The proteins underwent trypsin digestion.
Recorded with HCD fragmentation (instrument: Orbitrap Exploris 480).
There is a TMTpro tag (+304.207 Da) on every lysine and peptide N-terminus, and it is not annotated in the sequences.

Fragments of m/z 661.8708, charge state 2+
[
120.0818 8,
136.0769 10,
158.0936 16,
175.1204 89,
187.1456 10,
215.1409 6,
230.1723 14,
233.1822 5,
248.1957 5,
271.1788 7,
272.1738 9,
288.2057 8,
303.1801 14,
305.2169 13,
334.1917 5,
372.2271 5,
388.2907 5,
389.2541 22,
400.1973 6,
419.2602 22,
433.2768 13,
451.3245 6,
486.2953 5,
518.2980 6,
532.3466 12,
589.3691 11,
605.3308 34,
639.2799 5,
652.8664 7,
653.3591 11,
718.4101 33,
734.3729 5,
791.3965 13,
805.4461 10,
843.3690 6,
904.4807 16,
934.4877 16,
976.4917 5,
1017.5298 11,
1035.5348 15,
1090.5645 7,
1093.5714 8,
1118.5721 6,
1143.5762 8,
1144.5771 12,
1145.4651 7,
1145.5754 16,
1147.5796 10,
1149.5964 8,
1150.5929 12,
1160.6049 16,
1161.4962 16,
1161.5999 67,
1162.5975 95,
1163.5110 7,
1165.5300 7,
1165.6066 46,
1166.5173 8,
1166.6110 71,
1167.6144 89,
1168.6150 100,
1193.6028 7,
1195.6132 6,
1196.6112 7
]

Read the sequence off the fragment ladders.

Precursor (2+) at m/z 661.8708: neutral mass 1321.727 Da.

Here is the y series, read from the C-terminus and starting from water plus a proton (19.018):
y1 175.1204: +156.1026 = R
y2 288.2057: +113.0853 = L/I
y3 389.2541: +101.0484 = T
y4 518.2980: +129.0439 = E
y5 605.3308: +87.0328 = S
y6 734.3729: +129.0421 = E
y7 791.3965: +57.0236 = G
y8 904.4807: +113.0842 = L/I
Gap from the last y ion to MH+: 418.25 = N with the terminal +304.21

Beginning at a proton (1.007), read the b ions from the N-terminus:
b1 419.2602: +418.2529 = N with the terminal +304.21
b2 532.3466: +113.0864 = L/I
b3 589.3691: +57.0225 = G
b4 718.4101: +129.0410 = E
b5 805.4461: +87.0360 = S
b6 934.4877: +129.0416 = E
b7 1035.5348: +101.0471 = T
Going from the last b ion to the whole peptide (MH+ minus water): 269.19 = a gap that may be L/I + R (this step gives no order)

Peptide: NLGESETLR | calculated mass: 1321.716 Da. These steps cannot tell L from I.

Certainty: confident
Labelled peaks: 158.0936: y1-17, 175.1204: y1, 271.1788: y2-17, 288.2057: y2, 305.2169: whole tag, 372.2271: y3-17, 389.2541: y3, 419.2602: b1, 518.2980: y4, 532.3466: b2, 589.3691: b3, 605.3308: y5, 652.8664: p-18(2+), 653.3591: p-17(2+), 718.4101: b4, 734.3729: y6, 791.3965: y7, 805.4461: b5, 904.4807: y8, 934.4877: b6, 1017.5298: b7-18, 1035.5348: b7